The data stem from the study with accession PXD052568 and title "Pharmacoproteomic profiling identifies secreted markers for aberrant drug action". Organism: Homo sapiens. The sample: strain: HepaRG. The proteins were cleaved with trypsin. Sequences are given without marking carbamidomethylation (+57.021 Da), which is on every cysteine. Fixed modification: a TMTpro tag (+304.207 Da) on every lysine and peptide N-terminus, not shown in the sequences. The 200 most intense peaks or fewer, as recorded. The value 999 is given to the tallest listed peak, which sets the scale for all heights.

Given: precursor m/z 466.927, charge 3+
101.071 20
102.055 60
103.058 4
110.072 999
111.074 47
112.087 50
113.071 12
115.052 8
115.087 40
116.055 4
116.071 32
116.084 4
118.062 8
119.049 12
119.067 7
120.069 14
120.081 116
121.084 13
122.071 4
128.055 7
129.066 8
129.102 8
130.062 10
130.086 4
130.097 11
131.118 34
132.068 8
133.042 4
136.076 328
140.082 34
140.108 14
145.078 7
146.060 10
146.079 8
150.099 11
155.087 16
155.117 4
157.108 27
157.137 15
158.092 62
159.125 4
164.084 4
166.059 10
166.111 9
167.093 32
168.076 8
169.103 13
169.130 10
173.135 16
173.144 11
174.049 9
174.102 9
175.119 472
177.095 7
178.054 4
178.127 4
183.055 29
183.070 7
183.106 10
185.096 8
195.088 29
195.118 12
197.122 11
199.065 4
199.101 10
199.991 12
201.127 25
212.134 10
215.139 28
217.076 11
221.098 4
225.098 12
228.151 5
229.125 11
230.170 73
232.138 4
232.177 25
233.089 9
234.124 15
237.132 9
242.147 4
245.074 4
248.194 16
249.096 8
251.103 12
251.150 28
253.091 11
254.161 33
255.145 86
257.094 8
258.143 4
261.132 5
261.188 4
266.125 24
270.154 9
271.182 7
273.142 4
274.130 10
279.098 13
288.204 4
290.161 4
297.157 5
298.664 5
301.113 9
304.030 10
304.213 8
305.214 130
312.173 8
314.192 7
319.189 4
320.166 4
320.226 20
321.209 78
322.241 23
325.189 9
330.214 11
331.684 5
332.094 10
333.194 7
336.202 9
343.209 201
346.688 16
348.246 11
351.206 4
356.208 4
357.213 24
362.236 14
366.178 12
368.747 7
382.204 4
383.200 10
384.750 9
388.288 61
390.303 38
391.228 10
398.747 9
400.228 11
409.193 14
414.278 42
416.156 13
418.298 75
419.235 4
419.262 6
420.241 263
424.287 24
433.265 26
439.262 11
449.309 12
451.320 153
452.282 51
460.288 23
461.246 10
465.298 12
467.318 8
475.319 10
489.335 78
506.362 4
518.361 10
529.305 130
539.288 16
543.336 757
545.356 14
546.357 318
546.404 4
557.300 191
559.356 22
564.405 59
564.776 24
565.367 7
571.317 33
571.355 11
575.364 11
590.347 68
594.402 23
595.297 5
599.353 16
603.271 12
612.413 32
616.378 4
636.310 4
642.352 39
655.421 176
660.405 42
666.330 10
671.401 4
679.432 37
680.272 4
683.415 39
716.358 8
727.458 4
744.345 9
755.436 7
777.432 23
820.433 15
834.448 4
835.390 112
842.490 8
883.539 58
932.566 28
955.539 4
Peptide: LAGHLSEDPR
Probability: 0.98
Alternative assignments: -
Modified residues: only the fixed ones
Formula: C54[13C]7H100N16[15N]2O19
Intensity explained: 38%
Cleavages seen: 7 of 9
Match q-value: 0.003
Source protein: Sulfhydryl oxidase 2 (QSOX2, Q6ZRP7)
Stretches of unproven order: E7-P9
Labelled peaks: 102.055: Imm-E; 103.058: Imm-E isotope; 110.072: Imm-H; 111.074: Imm-H isotope; 112.087: Imm-R-NH3; 157.108: y1-H2O; 158.092: y1-NH3; 175.119: y1; 185.096: y3-H2O++; 254.161: y2-H2O; 255.145: y2-NH3; 266.125: AGH internal; 305.214: intact tag; 390.303: a1; 418.298: b1; 433.265: b6-H2O++; 489.335: b2; 518.361: a3; 546.357: b3; 603.271: y5; 655.421: a4; 683.415: b4; 716.358: y6; 883.539: b6